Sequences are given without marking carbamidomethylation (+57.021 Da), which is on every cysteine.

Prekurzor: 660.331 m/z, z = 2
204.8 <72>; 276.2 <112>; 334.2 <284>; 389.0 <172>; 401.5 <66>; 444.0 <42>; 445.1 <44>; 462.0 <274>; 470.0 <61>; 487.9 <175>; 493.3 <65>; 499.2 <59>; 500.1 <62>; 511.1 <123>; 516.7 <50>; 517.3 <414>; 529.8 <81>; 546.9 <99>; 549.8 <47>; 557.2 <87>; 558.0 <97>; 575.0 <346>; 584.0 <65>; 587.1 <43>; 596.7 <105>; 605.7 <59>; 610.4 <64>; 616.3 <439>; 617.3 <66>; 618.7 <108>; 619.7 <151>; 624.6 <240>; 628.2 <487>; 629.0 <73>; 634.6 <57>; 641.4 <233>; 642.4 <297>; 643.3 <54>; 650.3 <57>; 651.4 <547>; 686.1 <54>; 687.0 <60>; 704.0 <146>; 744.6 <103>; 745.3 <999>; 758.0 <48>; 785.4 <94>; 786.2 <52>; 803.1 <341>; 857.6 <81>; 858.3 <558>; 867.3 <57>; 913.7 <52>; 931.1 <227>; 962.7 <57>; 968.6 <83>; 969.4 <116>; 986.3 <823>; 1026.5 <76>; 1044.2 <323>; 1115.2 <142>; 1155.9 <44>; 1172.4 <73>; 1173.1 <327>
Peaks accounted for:
389.0,y3
517.3,y4
616.3,y5
745.3,y6
858.3,y7
986.3,y8
1115.2,y9
1172.4,y10
204.8,b2
462.0,b4
575.0,b5
704.0,b6
803.1,b7
931.1,b8
1044.2,b9
1173.1,b10
500.1,y4-NH3
969.4,y8-NH3
444.0,b4-H2O
445.1,b4-NH3
557.2,b5-H2O
686.1,b6-H2O
687.0,b6-NH3
546.9,a5
558.0,b5-NH3 or y9++
651.4,prec-H2O++
617.3,y5 M+1
Leading candidate: M[+15.9949]GEQIEVQIEK, probability 99%
Formula: C55H94N14O21S | Theoretical neutral mass: 1318.6439 Da | Intensity explained: 64% | Bonds covered: 10 of 10 | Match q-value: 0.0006 | Protein's organism: Trichococcus patagoniensis

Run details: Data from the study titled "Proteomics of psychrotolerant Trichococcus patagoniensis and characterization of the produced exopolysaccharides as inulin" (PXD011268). The analysed material came from Trichococcus patagoniensis. The study examines cold adaptation in the psychrotolerant bacterium Trichococcus patagoniensis, which grows best at 30 °C but can grow below 0 °C and produces exopolysaccharide in the cold. Proteomes of cells grown at 0 °C and 30 °C were compared in quadruplicate cultures. Each sample was split into 4 gel slices, and the exopolysaccharide was characterised. Sample details: strain: DSM 18806T; material: cells; treatment: growth at 30 °C; extract: French press lysate, in-gel tryptic digest; fraction: gel slice d. The peptides come from proteins digested with trypsin. Instrument = LTQ Orbitrap; fragmentation = CID. MS2 resolution: low (0.5 m/z tolerance).